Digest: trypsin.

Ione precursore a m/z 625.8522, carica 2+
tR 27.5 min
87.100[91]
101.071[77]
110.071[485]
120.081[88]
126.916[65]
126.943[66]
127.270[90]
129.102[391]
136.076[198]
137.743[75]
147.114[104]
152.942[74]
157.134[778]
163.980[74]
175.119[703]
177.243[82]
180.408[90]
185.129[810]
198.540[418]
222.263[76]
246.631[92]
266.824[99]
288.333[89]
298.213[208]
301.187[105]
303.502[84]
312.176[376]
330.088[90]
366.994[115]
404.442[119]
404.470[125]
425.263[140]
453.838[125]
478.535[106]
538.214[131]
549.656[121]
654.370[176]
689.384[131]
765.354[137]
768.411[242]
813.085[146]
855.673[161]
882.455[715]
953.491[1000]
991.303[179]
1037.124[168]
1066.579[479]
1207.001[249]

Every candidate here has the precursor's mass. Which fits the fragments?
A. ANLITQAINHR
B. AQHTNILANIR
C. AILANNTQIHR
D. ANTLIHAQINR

Option C. In terms of matched b and y ions, the counts are 2 for A, 1 for B, 10 for C and 1 for D.

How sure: 99%
Matched peaks:
y8	953.49
b2	185.13
a2	157.13
y7	882.46
y1	175.12
immonium H	110.07
y9	1066.58
y2	312.18
y6	768.41
b3	298.21
y5	654.37
y3	425.26
immonium Q	101.07